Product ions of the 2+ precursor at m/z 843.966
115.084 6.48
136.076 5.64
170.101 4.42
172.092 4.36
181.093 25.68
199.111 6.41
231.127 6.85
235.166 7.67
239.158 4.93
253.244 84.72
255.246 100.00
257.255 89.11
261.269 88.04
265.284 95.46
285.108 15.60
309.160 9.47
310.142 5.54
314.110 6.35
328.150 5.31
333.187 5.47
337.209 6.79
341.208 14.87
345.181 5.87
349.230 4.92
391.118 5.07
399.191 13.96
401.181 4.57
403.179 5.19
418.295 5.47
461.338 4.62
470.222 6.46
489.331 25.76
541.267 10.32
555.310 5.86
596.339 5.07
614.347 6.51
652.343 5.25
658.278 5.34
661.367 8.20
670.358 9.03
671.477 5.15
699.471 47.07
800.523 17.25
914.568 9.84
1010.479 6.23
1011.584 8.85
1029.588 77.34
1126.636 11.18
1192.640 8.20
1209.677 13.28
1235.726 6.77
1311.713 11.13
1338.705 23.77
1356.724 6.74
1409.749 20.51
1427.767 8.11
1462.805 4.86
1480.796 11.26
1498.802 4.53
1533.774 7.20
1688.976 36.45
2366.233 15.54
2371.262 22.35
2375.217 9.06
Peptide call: [TMTpro]-LAPITNDPTEAAAV (99%)
PTMs: a TMTpro tag on the N-terminus | Elemental formula: C68[13C]7H124N16[15N]2O25 | Calculated mass: 1685.9161 Da | Bonds covered: 10 of 13 | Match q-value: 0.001 | Order taken from the database: P3-I4, T9-E10, A13-V14
Fragment ions:
b7 1029.588
b4 699.471
b2 489.331
b10-18 1338.705
b11-18 1409.749
b5 800.523
b9-18 1209.677
b12-18 1480.796
b8 1126.636
b6 914.568
b7-18 1011.584
b11 1427.767
b10 1356.724
internal PTEAA 470.222
b1 418.295
internal PTE 328.150
a4 671.477
a2 461.338
b12 1498.802

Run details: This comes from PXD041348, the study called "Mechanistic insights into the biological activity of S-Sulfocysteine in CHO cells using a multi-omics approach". Derived from Cricetulus griseus. Conditions of this sample: run type: fraction series; strain: CHO-K1 GS; material: cells; extract: tryptic peptides, high pH reversed-phase fraction; fraction: fraction 2. enzyme=trypsin. The data come from timsTOF Pro.